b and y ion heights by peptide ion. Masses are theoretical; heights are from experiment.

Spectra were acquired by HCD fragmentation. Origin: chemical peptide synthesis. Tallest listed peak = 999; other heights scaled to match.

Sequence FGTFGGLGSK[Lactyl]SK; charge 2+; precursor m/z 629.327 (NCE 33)
mz=147.113 int=538 <y1>, mz=205.097 int=327 <b2>, mz=234.145 int=359 <y2>
mz=306.145 int=245 <b3>, mz=434.261 int=125 <y3>, mz=521.293 int=79 <y4>
mz=578.314 int=380 <y5>, mz=691.398 int=159 <y6>, mz=748.420 int=301 <y7>
mz=805.441 int=999 <y8>, mz=952.510 int=327 <y9>, mz=1053.557 int=83 <y10>
mz=1110.579 int=97 <y11>

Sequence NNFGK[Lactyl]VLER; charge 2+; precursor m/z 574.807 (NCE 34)
mz=175.119 int=251 <y1>, mz=229.093 int=394 <b2>, mz=304.162 int=142 <y2>
mz=358.719 int=23 <y5^2>, mz=376.162 int=112 <b3>, mz=417.246 int=276 <y3>
mz=433.183 int=20 <b4>, mz=460.764 int=30 <y7^2>, mz=516.314 int=459 <y4>
mz=716.430 int=199 <y5>, mz=773.452 int=999 <y6>, mz=920.520 int=633 <y7>
mz=1034.563 int=49 <y8>

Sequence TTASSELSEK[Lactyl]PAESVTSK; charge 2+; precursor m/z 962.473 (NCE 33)
mz=147.113 int=101 <y1>, mz=203.103 int=119 <b2>, mz=234.145 int=110 <y2>
mz=335.193 int=175 <y3>, mz=521.293 int=164 <y5>, mz=650.336 int=79 <y6>
mz=818.425 int=999 <y8>, mz=1018.542 int=302 <y9>, mz=1147.584 int=120 <y10>
mz=1234.616 int=519 <y11>, mz=1347.700 int=180 <y12>

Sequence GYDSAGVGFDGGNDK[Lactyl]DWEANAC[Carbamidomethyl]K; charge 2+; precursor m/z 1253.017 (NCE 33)
mz=147.113 int=435 <y1>, mz=221.092 int=920 <b2>, mz=336.119 int=999 <b3>
mz=423.151 int=316 <b4>, mz=494.188 int=159 <b5>, mz=551.210 int=324 <b6>
mz=650.278 int=206 <b7>, mz=1479.617 int=266 <y12>

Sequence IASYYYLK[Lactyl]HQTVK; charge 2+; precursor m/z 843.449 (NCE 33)
mz=147.113 int=674 <y1>, mz=185.128 int=538 <b2>, mz=246.181 int=190 <y2>
mz=272.160 int=415 <b3>, mz=347.229 int=213 <y3>, mz=475.287 int=236 <y4>
mz=612.346 int=642 <y5>, mz=751.388 int=384 <y11^2>, mz=812.462 int=571 <y6>
mz=925.547 int=682 <y7>, mz=1088.610 int=999 <y8>, mz=1251.673 int=591 <y9>

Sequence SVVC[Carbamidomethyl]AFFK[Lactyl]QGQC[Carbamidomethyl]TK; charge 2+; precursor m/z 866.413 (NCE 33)
mz=147.113 int=187 <y1>, mz=187.108 int=999 <b2>, mz=248.160 int=143 <y2>
mz=286.176 int=351 <b3>, mz=593.271 int=139 <y5>, mz=721.330 int=61 <y6>
mz=773.363 int=50 <y12^2>

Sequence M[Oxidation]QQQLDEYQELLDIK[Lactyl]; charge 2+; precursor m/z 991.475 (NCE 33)
mz=276.101 int=999 <b2>, mz=404.160 int=731 <b3>, mz=532.218 int=421 <b4>
mz=802.456 int=313 <y6>, mz=930.514 int=133 <y7>, mz=1337.647 int=185 <y10>
mz=1450.731 int=116 <y11>

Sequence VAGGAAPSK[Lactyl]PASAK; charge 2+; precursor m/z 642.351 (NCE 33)
mz=147.113 int=999 <y1>, mz=171.113 int=193 <b2>, mz=218.150 int=62 <y2>
mz=228.134 int=56 <b3>, mz=285.156 int=44 <b4>, mz=356.193 int=100 <b5>
mz=427.230 int=86 <b6>, mz=429.240 int=256 <y8^2>, mz=464.759 int=61 <y9^2>
mz=473.272 int=478 <y5>, mz=673.388 int=43 <y6>, mz=760.420 int=46 <y7>
mz=857.473 int=878 <y8>, mz=908.484 int=59 <b10>, mz=928.510 int=195 <y9>
mz=1056.568 int=66 <y11>, mz=1113.590 int=169 <y12>, mz=1184.627 int=55 <y13>

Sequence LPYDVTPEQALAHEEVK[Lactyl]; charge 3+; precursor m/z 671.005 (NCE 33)
mz=110.071 int=171 <y1^2>, mz=211.144 int=415 <b2>, mz=357.177 int=178 <y5^2>
mz=489.234 int=130 <b4>, mz=588.303 int=145 <b5>, mz=661.833 int=999 <y11^2>
mz=689.350 int=316 <b6>, mz=712.357 int=727 <y12^2>, mz=713.346 int=276 <y5>
mz=784.384 int=356 <y6>, mz=819.404 int=303 <y14^2>, mz=897.468 int=320 <y7>
mz=900.936 int=137 <y15^2>, mz=949.463 int=267 <y16^2>, mz=968.505 int=240 <y8>
mz=1096.563 int=148 <y9>, mz=1225.606 int=78 <y10>, mz=1322.659 int=678 <y11>
mz=1423.706 int=81 <y12>

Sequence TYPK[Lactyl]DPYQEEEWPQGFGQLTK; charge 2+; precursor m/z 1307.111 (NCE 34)
mz=248.160 int=166 <y2>, mz=546.325 int=254 <y5>, mz=750.414 int=408 <y7>
mz=975.526 int=999 <y9>, mz=1161.605 int=272 <y10>

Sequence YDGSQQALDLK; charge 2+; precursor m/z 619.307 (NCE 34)
mz=147.113 int=542 <y1>, mz=260.197 int=953 <y2>, mz=279.098 int=748 <b2>
mz=336.119 int=238 <b3>, mz=375.224 int=483 <y3>, mz=423.151 int=78 <b4>
mz=488.308 int=375 <y4>, mz=559.345 int=574 <y5>, mz=679.268 int=38 <b6>
mz=687.404 int=244 <y6>, mz=750.305 int=44 <b7>, mz=815.462 int=191 <y7>
mz=902.494 int=156 <y8>, mz=959.516 int=999 <y9>, mz=1074.543 int=729 <y10>

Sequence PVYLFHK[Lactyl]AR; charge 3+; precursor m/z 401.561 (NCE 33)
mz=175.119 int=816 <y1>, mz=197.128 int=501 <b2>, mz=246.156 int=263 <y2>
mz=292.169 int=601 <y4^2>, mz=360.192 int=171 <b3>, mz=365.703 int=228 <y5^2>
mz=422.245 int=129 <y6^2>, mz=446.272 int=756 <y3>, mz=503.777 int=86 <y7^2>
mz=583.331 int=871 <y4>, mz=730.399 int=999 <y5>, mz=843.484 int=422 <y6>
mz=1006.547 int=105 <y7>